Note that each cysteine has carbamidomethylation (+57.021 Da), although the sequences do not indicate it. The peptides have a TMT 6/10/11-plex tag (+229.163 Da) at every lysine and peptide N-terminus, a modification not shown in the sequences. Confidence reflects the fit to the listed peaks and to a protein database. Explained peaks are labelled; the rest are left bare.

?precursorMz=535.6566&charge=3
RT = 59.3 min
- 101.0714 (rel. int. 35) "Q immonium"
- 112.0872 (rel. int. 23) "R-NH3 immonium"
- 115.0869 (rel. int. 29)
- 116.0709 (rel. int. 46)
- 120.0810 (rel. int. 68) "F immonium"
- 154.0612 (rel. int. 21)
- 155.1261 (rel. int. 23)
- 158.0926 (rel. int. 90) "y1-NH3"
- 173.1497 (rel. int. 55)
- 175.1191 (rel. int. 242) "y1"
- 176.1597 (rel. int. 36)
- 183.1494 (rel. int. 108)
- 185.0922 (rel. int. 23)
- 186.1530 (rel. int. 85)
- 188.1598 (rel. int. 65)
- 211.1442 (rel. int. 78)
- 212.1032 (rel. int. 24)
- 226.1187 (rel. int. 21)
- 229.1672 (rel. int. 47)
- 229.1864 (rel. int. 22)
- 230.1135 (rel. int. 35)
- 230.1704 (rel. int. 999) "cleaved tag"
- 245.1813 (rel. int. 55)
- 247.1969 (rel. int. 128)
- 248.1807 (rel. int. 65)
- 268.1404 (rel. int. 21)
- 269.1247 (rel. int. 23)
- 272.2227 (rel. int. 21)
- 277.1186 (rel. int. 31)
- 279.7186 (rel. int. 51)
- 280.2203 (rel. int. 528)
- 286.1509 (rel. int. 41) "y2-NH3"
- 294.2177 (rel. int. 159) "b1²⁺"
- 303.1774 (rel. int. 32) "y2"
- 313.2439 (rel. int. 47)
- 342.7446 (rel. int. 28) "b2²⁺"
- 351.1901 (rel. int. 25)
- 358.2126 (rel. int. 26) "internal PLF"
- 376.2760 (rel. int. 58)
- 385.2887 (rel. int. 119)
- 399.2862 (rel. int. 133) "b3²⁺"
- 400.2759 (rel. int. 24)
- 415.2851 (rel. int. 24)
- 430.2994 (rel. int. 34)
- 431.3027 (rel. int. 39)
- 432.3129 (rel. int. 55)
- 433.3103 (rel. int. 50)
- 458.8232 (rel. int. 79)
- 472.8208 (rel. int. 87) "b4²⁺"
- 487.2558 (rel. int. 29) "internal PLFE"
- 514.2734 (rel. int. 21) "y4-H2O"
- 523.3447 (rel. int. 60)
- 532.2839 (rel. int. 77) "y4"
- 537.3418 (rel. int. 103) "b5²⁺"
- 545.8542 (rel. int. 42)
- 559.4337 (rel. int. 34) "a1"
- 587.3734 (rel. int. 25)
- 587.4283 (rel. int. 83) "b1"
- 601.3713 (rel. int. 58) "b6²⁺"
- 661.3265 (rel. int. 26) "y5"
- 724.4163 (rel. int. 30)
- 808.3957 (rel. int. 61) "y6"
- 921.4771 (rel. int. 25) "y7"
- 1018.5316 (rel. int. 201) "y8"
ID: KPLFEQTQR [99%]
PTMs: only the fixed ones | Molecular formula: C67[13C]8H123N17[15N]2O19 | Explained intensity: 53% | Cleavages seen: 8 of 8 | From protein: Ribosomal protein L3 (EMIHUDRAFT_351077, R1CSW1) | Protein positions: 222-230 | Organism: Emiliania huxleyi | Measured neutral mass: 1603.948 Da | Residues whose order the peaks leave open: none

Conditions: This one is from Emiliania huxleyi. Protein cleavage by trypsin. For these measurements the instrument was Q Exactive HF and fragmentation was done by HCD.